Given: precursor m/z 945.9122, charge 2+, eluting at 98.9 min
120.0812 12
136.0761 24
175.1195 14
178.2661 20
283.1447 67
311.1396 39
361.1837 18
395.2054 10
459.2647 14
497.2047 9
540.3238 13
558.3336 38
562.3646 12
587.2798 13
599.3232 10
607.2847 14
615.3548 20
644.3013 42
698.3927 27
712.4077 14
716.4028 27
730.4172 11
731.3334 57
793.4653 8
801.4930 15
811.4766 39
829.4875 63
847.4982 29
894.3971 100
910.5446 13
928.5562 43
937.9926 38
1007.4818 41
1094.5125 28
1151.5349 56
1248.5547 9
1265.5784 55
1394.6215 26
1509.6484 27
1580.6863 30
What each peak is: y1 +R 175.1195, y3 +GE 361.1837, y5 +PE 587.2798, y6 +G 644.3013, y7 +S 731.3334, y8 +Y 894.3971, y9 +I 1007.4818, y10 +S 1094.5125, y11 +G 1151.5349, y12 +N 1265.5784, y13 +E 1394.6215, y14 +D 1509.6484, y15 +A 1580.6863, b2 +YF 311.1396, b4 +AD 497.2047, y12-NH3 1248.5547, a2 283.1447, immonium F 120.0812, immonium Y 136.0761
Ranking: {"YFADENGSIYSGPEGER": "firm, 99%"}
Modified residues: none; Elemental formula: C82H115N21O31; Source protein: Histidinol-phosphatase (RHE_CH03573, Q2K4A7); Organism: Rhizobium etli; Observed mass: 1889.810 Da

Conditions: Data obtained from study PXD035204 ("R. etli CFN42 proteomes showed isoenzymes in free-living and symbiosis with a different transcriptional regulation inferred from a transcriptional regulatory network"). The sample analysed here came from Rhizobium etli CFN 42. The sample: strain: CFN42; material: free-living cells; setting: free-living culture; time: 6 h growth; medium: minimal medium with ammonium chloride and succinate. Proteins were proteolysed with trypsin. Instrument: LTQ; fragmentation: HCD.